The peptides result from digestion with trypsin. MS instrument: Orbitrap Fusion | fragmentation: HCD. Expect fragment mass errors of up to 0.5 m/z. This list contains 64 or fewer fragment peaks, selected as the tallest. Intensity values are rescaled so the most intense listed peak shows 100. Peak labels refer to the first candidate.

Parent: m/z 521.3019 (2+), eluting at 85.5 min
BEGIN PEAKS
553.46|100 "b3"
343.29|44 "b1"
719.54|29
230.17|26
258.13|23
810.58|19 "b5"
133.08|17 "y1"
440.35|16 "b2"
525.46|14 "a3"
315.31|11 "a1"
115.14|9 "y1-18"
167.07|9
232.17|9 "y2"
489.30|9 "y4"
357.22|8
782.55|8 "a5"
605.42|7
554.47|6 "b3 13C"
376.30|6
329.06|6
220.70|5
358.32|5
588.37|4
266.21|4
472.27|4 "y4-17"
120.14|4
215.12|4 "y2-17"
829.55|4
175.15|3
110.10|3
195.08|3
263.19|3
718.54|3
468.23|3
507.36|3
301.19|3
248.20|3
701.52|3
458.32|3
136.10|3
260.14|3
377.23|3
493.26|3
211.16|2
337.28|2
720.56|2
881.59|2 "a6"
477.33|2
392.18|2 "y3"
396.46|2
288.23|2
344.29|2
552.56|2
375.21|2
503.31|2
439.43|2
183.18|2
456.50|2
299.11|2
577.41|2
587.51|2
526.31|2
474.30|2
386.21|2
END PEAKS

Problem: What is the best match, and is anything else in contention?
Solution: {"(+229.16)-IPIPC(+57.02)VN": "very strong"}

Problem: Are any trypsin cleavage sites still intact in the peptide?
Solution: None.